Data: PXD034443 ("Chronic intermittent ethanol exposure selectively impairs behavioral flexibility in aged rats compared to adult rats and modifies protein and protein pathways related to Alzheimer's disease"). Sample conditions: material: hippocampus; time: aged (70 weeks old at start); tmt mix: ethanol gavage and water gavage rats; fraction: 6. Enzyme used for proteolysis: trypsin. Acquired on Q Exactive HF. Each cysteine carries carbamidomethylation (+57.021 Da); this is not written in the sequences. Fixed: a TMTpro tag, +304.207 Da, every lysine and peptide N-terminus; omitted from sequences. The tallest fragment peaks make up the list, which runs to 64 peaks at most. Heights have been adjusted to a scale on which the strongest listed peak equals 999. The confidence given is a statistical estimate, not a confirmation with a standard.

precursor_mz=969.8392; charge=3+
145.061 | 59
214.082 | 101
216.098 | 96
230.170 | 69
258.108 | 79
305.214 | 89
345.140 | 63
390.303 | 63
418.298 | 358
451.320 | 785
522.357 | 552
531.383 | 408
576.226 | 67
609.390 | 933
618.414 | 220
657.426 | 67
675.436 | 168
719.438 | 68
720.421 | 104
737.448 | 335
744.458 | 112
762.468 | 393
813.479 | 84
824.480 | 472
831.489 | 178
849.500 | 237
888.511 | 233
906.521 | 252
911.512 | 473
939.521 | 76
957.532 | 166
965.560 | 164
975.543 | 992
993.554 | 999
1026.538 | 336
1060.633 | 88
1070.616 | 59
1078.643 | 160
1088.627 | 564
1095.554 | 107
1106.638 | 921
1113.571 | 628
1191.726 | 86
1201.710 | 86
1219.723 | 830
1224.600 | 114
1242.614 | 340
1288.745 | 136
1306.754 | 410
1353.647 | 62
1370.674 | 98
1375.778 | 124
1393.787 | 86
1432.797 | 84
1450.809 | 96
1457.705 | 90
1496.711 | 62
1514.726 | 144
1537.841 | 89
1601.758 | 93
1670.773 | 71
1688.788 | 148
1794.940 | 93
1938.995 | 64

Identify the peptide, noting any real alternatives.
IISGSSGSLLSSGSQESDSSQSAK, very strong, 99%

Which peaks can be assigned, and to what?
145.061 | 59 int(SG)
214.082 | 101 n/a
216.098 | 96 int(SQ)
230.170 | 69 n/a
258.108 | 79 int(QE)
305.214 | 89 cleaved tag
345.140 | 63 int(SQE)
390.303 | 63 a1
418.298 | 358 b1
451.320 | 785 y1
522.357 | 552 y2
531.383 | 408 b2
576.226 | 67 n/a
609.390 | 933 y3
618.414 | 220 b3
657.426 | 67 b4-H2O
675.436 | 168 b4
719.438 | 68 y4-H2O
720.421 | 104 y4-NH3
737.448 | 335 y4
744.458 | 112 b5-H2O
762.468 | 393 b5
813.479 | 84 n/a
824.480 | 472 y5
831.489 | 178 b6-H2O
849.500 | 237 b6
888.511 | 233 b7-H2O
906.521 | 252 b7
911.512 | 473 y6
939.521 | 76 n/a
957.532 | 166 n/a
965.560 | 164 a8
975.543 | 992 b8-H2O
993.554 | 999 b8
1026.538 | 336 y7
1060.633 | 88 n/a
1070.616 | 59 n/a
1078.643 | 160 a9
1088.627 | 564 b9-H2O
1095.554 | 107 y8-H2O
1106.638 | 921 b9
1113.571 | 628 y8
1191.726 | 86 a10
1201.710 | 86 b10-H2O
1219.723 | 830 b10
1224.600 | 114 y9-H2O
1242.614 | 340 y9
1288.745 | 136 b11-H2O
1306.754 | 410 b11
1353.647 | 62 y10-NH3
1370.674 | 98 y10
1375.778 | 124 b12-H2O
1393.787 | 86 b12
1432.797 | 84 b13-H2O
1450.809 | 96 b13
1457.705 | 90 y11
1496.711 | 62 y12-H2O
1514.726 | 144 y12
1537.841 | 89 b14
1601.758 | 93 y13
1670.773 | 71 y14-H2O
1688.788 | 148 y14
1794.940 | 93 b16
1938.995 | 64 n/a